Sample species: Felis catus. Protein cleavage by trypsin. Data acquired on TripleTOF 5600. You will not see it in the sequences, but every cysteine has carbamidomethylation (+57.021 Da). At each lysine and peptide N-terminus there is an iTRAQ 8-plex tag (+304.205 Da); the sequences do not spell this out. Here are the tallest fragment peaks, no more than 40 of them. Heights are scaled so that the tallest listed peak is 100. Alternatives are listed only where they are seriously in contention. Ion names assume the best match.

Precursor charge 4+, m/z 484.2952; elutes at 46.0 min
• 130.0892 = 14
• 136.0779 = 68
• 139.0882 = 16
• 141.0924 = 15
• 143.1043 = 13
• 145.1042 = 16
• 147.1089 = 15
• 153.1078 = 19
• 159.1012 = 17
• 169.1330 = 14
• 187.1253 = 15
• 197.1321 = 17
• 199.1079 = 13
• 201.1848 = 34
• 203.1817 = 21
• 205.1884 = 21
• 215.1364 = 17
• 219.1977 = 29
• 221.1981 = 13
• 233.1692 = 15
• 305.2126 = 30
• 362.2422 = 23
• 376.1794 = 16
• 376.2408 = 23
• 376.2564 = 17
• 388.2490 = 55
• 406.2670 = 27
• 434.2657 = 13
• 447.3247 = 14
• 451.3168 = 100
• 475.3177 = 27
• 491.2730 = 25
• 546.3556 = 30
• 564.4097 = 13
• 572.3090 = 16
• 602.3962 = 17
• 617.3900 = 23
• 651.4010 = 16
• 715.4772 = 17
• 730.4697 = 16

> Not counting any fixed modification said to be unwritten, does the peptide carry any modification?
No, nothing to report.

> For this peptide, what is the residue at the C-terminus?
K (lysine).

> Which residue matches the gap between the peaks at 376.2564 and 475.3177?
The gap equals 99.0613 and corresponds to valine (V), which has a residue mass of 99.0684.

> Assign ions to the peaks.
305.2126: intact tag; 376.2564: b1; 447.3247: a2; 451.3168: y1; 475.3177: b2; 546.3556: b3; 617.3900: b4; 651.4010: y3; 730.4697: b5

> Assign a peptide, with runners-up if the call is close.
AVAALLTIPEAEK
Confidence in the match: firm, 99%
Could also be: none found

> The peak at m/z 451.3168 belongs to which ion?
m/z 451.3168 is due to y1, that is, the last residue (K), charge 1+.

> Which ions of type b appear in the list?
b1, b2, b3, b4 and b5.